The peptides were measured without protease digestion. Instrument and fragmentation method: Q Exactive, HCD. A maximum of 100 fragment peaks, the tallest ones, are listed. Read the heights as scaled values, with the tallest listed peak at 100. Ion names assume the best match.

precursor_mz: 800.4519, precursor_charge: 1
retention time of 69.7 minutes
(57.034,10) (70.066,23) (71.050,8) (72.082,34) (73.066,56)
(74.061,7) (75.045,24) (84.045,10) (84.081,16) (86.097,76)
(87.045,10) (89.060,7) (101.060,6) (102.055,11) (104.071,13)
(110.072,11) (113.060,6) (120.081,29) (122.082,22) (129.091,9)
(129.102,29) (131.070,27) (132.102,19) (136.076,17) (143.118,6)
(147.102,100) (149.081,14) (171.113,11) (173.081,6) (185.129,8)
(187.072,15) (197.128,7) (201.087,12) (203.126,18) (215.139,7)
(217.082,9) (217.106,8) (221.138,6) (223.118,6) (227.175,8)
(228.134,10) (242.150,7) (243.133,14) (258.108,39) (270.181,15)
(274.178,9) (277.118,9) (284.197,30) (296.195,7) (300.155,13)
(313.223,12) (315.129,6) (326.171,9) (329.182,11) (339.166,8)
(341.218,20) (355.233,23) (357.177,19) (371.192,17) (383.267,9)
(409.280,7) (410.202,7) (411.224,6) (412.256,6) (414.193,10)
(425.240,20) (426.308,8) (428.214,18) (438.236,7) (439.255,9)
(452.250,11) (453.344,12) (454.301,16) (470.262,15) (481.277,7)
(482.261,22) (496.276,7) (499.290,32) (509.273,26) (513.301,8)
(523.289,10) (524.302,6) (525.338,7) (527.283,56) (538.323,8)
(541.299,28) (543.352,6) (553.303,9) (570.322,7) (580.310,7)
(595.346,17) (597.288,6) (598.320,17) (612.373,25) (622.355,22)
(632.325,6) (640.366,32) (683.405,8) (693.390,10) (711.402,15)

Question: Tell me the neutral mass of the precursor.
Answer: Using (m/z − 1.00728) × 1, the mass is 799.445 Da.

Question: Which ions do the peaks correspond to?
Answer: 274.18 (y3), 543.35 (y6), 187.07 (b2), 258.11 (b3), 357.18 (b4), 527.28 (b6), 640.37 (b7), 711.40 (b8), 339.17 (b4-H2O), 509.27 (b6-H2O), 622.36 (b7-H2O), 693.39 (b8-H2O), 329.18 (a4), 499.29 (a6), 612.37 (a7), 683.41 (a8), 228.13 (internal-AVG), 270.18 (internal-VGL), 284.20 (internal-GLL), 300.16 (internal-EAV), 341.22 (internal-AVGL), 355.23 (internal-GLLA), 383.27 (internal-VGLL), 72.08 (immonium V), 84.05 (immonium E-H2O), 86.10 (immonium L/I), 102.06 (immonium E)

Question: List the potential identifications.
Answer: GEAVGLLAA - confident, 99%

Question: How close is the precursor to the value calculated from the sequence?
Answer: Error +0.8 ppm vs. calculated m/z 800.4512.

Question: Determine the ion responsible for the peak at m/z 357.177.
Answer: That peak, m/z 357.177, is b4: the first 4 residues (GEAV), charge 1+.